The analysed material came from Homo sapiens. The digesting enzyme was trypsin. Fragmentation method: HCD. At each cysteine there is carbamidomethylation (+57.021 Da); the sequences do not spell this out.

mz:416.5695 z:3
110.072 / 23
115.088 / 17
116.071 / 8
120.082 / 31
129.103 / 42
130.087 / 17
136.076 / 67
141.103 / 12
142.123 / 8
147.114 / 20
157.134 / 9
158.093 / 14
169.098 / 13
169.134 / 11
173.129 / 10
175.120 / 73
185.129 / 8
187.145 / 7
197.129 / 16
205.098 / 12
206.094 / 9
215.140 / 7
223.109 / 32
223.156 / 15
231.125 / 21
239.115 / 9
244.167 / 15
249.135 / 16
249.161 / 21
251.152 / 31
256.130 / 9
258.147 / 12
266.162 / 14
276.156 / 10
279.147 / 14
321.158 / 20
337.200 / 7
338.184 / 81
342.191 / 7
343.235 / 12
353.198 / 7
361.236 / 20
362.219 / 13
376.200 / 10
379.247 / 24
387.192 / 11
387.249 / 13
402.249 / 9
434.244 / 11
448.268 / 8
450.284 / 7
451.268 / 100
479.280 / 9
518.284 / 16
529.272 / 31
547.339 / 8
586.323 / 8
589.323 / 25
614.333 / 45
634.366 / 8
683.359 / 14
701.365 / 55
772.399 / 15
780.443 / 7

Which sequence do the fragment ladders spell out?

The precursor appears at m/z 416.5695 with charge 3+; its neutral mass is 1246.687 Da.

y series, read from the C-terminus, beginning at water plus a proton (19.018):
y1 175.120: +156.102 = R
y2 338.184: +163.064 = Y
y3 451.268: +113.084 = L/I
y4 614.333: +163.065 = Y
y5 701.365: +87.032 = S
y6 772.399: +71.034 = A
Step from the last y ion to MH+: 475.29 = unidentified residues

b series read N-terminus first; origin at a proton (1.007):
b2 266.162: +265.155 = a mass that would fit H + K
b3 379.247: +113.085 = L/I
b5 547.339: +168.092 = a mass that would fit A + P
b6 634.366: +87.027 = S

Between the cleavages of b 379.247 and y 772.399, by the precursor mass: 97.06 = P

Sequence with mass gaps: [265.155 Da]LPASYLYR. L is written for L/I.

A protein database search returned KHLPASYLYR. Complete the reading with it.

KH weighs 265.154, for the gap of 265.155.
Total: 1246.682 Da calculated, 1246.687 Da from the precursor.

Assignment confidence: confident
What each peak is: y3 451.268 | y2 338.184 | y1 175.120 | Imm-Y 136.076 | y5 701.365 | y4 614.333 | int. HL 251.152 | b3 379.247 | Imm-H 110.072 | y2-NH3 321.158 | b3-H2O 361.236 | b2-NH3 249.135 | y6 772.399 | int. HL-CO 223.156 | y5-H2O 683.359 | b2 266.162 | y1-NH3 158.093 | int. PA 169.098 | b3-NH3 362.219 | int. PA-CO 141.103 | y3-NH3 434.244 | int. PAS 256.130 | b5 547.339 | b6 634.366